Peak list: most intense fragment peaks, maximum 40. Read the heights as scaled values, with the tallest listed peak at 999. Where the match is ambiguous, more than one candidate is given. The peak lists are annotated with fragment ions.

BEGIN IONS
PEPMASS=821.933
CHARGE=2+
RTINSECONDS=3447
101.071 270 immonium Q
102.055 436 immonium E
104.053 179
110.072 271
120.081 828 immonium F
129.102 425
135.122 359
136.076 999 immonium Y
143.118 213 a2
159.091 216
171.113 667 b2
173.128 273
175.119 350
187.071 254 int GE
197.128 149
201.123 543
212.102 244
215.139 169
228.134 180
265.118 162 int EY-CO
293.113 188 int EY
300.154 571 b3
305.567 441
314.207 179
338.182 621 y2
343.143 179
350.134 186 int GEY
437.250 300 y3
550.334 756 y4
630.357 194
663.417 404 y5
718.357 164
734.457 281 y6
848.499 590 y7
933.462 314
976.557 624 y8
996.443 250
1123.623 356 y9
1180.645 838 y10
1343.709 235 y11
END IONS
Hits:
- LGEYGFQNAILVRY, probability 0.50
- LGEYGFQNALIVRY, probability 0.50

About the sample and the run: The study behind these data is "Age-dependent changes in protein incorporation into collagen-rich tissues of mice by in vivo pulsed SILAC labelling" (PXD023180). The sample derives from Mus musculus. Sample conditions: treatment: pulsed SILAC heavy lysine diet. Protein digestion was performed with trypsin. Fragmentation: HCD.